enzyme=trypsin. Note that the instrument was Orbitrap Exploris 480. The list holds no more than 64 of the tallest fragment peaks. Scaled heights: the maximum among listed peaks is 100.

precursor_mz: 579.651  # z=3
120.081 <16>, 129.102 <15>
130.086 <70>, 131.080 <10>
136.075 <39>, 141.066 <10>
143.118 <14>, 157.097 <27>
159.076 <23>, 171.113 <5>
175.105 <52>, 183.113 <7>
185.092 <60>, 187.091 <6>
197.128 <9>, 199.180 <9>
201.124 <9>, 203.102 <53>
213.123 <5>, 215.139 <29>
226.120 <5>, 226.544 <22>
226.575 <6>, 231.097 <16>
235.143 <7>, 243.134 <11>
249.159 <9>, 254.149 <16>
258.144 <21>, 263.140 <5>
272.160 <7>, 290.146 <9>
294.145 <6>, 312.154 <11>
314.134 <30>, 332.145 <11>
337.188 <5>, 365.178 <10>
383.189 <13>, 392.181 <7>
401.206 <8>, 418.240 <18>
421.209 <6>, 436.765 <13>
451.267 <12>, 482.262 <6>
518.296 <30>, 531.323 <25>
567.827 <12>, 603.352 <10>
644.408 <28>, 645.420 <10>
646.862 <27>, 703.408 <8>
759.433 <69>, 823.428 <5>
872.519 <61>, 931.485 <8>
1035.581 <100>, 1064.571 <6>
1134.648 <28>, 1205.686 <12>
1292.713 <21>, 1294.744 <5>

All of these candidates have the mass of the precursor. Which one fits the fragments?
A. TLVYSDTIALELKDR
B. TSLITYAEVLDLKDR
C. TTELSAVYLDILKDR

TTELSAVYLDILKDR, labeled C. For the b and y ions, the match counts are 4 for A, 4 for B and 18 for C.

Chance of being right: 0.99
Fragment matches: 290.146 -> y2 | 418.240 -> y3 | 531.323 -> y4 | 644.408 -> y5 | 759.433 -> y6 | 872.519 -> y7 | 436.765 -> y7²⁺ | 1035.581 -> y8 | 518.296 -> y8²⁺ | 1134.648 -> y9 | 567.827 -> y9²⁺ | 1205.686 -> y10 | 603.352 -> y10²⁺ | 1292.713 -> y11 | 646.862 -> y11²⁺ | 703.408 -> y12²⁺ | 203.102 -> b2 | 332.145 -> b3 | 185.092 -> b2-H2O | 314.134 -> b3-H2O | 175.105 -> a2 | 131.080 -> int SA-CO | 141.066 -> int SA-H2O | 143.118 -> int AV-CO | 159.076 -> int SA | 171.113 -> int AV | 183.113 -> int LS-H2O | 201.124 -> int LS | 215.139 -> int EL-CO | 231.097 -> int TE | 235.143 -> int VY-CO | 243.134 -> int EL | 254.149 -> int LSA-H2O | 258.144 -> int SAV | 263.140 -> int VY | 272.160 -> int LSA | 392.181 -> int YLD | 421.209 -> int SAVY | 136.075 -> immonium Y